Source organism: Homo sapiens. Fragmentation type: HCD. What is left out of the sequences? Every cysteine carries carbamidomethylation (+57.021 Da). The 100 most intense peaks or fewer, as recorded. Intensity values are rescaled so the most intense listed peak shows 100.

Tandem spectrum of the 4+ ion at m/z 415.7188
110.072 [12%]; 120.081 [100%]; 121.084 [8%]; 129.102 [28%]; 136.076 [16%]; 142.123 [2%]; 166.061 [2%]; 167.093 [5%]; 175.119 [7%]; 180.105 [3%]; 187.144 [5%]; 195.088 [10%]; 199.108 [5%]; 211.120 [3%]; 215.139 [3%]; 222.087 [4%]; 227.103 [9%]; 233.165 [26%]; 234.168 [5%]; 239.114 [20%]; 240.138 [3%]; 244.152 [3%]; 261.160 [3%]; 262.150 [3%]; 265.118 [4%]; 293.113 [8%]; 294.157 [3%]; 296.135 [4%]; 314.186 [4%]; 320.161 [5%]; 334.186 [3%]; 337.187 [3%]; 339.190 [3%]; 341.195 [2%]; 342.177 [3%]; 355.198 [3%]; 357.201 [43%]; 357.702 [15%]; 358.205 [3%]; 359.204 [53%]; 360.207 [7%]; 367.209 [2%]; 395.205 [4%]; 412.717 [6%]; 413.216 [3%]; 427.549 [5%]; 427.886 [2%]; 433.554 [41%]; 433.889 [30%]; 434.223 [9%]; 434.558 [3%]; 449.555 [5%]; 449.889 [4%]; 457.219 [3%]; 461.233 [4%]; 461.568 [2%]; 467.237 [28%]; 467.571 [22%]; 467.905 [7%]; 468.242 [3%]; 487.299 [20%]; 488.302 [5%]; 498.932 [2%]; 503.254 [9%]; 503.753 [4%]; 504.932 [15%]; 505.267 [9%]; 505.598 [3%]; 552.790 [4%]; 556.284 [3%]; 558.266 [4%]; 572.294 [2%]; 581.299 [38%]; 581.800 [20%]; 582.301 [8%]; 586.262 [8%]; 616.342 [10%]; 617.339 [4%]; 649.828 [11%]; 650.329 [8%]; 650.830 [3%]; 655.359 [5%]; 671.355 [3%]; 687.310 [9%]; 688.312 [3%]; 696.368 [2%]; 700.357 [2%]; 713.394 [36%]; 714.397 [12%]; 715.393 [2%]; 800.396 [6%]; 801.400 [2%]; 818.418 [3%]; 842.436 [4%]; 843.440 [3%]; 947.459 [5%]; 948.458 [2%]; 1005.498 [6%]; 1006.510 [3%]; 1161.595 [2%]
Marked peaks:
175.119 y1
262.150 y2
359.204 y3
180.105 y3(2+)
487.299 y4
244.152 y4(2+)
616.342 y5
713.394 y6
357.201 y6(2+)
842.436 y7
1005.498 y8
503.254 y8(2+)
552.790 y9(2+)
1161.595 y10
581.299 y10(2+)
649.828 y11(2+)
433.554 y11(3+)
700.357 y12(2+)
467.237 y12(3+)
504.932 y13(3+)
261.160 b2
556.284 b5
655.359 b6
818.418 b7
947.459 b8
341.195 y3-H2O
342.177 y3-NH3
696.368 y6-NH3
412.717 y7-H2O(2+)
572.294 y10-H2O(2+)
233.165 a2
167.093 internal HG-CO
187.144 internal IT-CO
195.088 internal HG
199.108 internal EP-CO
211.120 internal TH-CO
215.139 internal IT
227.103 internal EP
239.114 internal TH
265.118 internal YE-CO
293.113 internal YE
294.157 internal HGV
296.135 internal THG
320.161 internal GVY
337.187 internal PEK-H2O
355.198 internal PEK
395.205 internal THGV
457.219 internal HGVY
110.072 imm(H)
120.081 imm(F)
136.076 imm(Y)
121.084 imm(F) isotope
234.168 a2 isotope
357.702 y6(2+) isotope
358.205 y6(2+) 2nd isotope
360.207 y3 isotope
413.216 y7-H2O(2+) isotope
433.889 y11(3+) isotope
434.223 y11(3+) 2nd isotope
434.558 y11(3+) 3rd isotope
467.571 y12(3+) isotope
467.905 y12(3+) 2nd isotope
468.242 y12(3+) 3rd isotope
488.302 y4 isotope
503.753 y8(2+) isotope
505.267 y13(3+) isotope
505.598 y13(3+) 2nd isotope
581.800 y10(2+) isotope
582.301 y10(2+) 2nd isotope
650.329 y11(2+) isotope
650.830 y11(2+) 2nd isotope
714.397 y6 isotope
843.440 y7 isotope
948.458 b8 isotope
1006.510 y8 isotope
Proposed peptides:
- FITHGVYEPEKPSR 99%
Mods: none; Theoretical neutral mass: 1658.8417 Da; Error: +2.7 ppm; Explained intensity: 87%; Order not shown by the fragments: none